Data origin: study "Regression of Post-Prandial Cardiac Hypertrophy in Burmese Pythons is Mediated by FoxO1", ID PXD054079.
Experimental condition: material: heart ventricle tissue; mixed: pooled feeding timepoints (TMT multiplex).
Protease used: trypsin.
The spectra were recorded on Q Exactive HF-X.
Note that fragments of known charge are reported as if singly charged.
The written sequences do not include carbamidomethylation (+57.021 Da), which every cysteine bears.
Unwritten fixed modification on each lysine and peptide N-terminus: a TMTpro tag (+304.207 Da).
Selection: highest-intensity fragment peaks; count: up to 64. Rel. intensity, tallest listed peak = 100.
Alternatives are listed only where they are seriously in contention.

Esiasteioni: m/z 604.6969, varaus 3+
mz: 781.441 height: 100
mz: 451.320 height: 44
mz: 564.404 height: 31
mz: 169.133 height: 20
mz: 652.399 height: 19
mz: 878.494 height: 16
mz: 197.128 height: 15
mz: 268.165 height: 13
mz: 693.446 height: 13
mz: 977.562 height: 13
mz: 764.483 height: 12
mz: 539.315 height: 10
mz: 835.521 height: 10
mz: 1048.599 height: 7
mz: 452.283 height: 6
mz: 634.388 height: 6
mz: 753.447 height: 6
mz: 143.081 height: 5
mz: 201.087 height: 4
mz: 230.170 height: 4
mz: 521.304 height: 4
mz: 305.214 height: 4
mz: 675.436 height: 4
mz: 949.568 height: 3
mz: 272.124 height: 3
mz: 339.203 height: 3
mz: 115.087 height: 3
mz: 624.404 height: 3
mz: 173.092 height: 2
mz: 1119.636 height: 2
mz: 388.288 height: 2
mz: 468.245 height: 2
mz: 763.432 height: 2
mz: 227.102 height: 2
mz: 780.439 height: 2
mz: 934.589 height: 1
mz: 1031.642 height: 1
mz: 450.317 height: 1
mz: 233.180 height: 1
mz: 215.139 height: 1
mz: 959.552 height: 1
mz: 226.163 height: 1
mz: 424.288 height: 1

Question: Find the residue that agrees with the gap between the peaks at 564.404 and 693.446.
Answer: Delta = 129.042; match: glutamate (E) (residue mass 129.043).

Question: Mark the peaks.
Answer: b4 = 781.441, y1 = 451.320, y2 = 564.404, int PV-CO = 169.133, b3 = 652.399, b5 = 878.494, int PV = 197.128, int PVA = 268.165, y3 = 693.446, b6 = 977.562, y4 = 764.483, b2 = 539.315, y5 = 835.521, b7 = 1048.599, b1 = 452.283, b3-H2O = 634.388, a4 = 753.447, int AA = 143.081, int AE = 201.087, b2-H2O = 521.304, intact tag = 305.214, y3-H2O = 675.436, a6 = 949.568, int AAE = 272.124, int PVAA = 339.203, int AA-CO = 115.087, a3 = 624.404, int AE-CO = 173.092, b8 = 1119.636, int PVAAE = 468.245, b4-H2O = 763.432, int EP = 227.102, y6 = 934.589, y7 = 1031.642, b6-H2O = 959.552, y1²⁺ = 226.163, a1 = 424.288

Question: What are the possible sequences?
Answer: FSLEPVAAELK
How sure: 0.99

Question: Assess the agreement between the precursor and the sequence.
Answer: The theoretical value, m/z 604.6969, yields a relative error of -0.1 ppm.

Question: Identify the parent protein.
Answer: Phosphoglycerate kinase (PGK1, A0A9F2N9F4), residues 48 to 58.

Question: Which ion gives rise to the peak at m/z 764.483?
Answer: At m/z 764.483 the ion is y4, which denotes the last 4 residues (AELK), charge 1+.